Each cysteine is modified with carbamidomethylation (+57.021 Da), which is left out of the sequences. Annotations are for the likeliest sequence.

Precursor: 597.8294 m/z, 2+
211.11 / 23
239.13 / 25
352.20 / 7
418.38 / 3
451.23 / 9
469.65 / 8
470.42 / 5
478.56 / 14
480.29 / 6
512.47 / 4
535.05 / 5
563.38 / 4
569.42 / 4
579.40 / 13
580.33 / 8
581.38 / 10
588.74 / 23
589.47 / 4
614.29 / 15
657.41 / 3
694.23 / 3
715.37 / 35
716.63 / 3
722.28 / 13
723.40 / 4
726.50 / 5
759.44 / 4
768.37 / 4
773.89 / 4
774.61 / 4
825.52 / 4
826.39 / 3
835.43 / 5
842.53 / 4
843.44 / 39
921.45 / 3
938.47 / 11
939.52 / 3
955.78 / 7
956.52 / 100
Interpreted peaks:
y3	451.23
y4	614.29
y5	715.37
y6	843.44
y7	956.52
y7++	478.56
b2	239.13
b3	352.20
b4	480.29
b5	581.38
y6-H2O	825.52
y7-H2O	938.47
y7-H2O++	469.65
b5-H2O	563.38
b6-H2O	726.50
a2	211.11
precursor-H2O++	588.74
Peptide: [Delta:H(2)C(2)]-LVIQTYFER [80%]

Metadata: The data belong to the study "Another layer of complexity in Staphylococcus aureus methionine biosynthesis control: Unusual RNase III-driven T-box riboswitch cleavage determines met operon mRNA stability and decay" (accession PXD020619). Sample from Staphylococcus aureus subsp. aureus str. Newman. Conditions of this sample: strain: Newman; material: cells; medium: chemically defined medium without methionine; treatment: methionine addition after methionine deprivation; dose: 10 mM methionine. The peptides result from digestion with trypsin. Fragment tolerance: 0.5 m/z.